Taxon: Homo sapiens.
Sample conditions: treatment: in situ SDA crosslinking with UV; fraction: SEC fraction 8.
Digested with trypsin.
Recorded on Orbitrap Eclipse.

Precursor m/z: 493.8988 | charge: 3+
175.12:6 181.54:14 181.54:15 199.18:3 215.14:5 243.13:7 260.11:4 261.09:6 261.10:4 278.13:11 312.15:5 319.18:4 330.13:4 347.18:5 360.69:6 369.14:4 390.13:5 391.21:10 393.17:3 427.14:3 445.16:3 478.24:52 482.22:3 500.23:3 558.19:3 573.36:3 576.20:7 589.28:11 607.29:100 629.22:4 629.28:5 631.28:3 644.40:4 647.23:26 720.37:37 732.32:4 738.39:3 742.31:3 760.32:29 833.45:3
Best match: MEEADALIESLCR
Confidence in the match: confident
Elemental formula: C60H102N16O23S2
Backbone bonds with an ion: 10 of 12
Precursor neutral mass: 1478.675 Da
Assignments: y1 175.12, internal IE-CO 215.14, internal IE 243.13, b2 261.09, y2-NH3 261.10, y2 278.13, internal EEA 330.13, y6^2 360.69, b3 390.13, y3 391.21, internal EEAD 445.16, y4 478.24, b5-H2O 558.19, b5 576.20, y5-H2O 589.28, y5 607.29, b6-H2O 629.22, b6 647.23, y6 720.37, a7 732.32, b7-H2O 742.31, b7 760.32, y7 833.45